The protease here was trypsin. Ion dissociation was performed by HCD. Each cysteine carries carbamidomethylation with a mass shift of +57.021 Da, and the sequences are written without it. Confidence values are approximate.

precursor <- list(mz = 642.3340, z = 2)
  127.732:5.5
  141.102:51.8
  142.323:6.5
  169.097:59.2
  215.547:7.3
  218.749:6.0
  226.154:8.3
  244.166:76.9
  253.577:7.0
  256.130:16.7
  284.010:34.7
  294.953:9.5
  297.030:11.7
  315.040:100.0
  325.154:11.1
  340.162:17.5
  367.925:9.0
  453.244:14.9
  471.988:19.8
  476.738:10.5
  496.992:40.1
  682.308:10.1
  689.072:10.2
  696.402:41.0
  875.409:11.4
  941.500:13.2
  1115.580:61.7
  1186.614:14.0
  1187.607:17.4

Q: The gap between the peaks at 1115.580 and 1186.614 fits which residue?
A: The gap comes to 71.034. The residue that fits is alanine (A), residue mass 71.037.

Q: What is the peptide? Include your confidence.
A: PASSSSAPQNIPK
Match confidence: 99%

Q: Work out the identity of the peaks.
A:
y2	244.17
y6	696.40
y9	941.50
y11	1115.58
y12	1186.61
b2	169.10
b3	256.13
y2-H2O	226.15
b4-H2O	325.15
a2	141.10
internal PQN	340.16
internal PQNI	453.24

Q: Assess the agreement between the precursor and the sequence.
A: The m/z should be 642.3331 in theory, so the error is +1.3 ppm.

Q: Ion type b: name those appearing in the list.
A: b2 and b3.

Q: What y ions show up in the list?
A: y2, y6, y9, y11 and y12.

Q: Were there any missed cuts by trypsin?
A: No missed sites.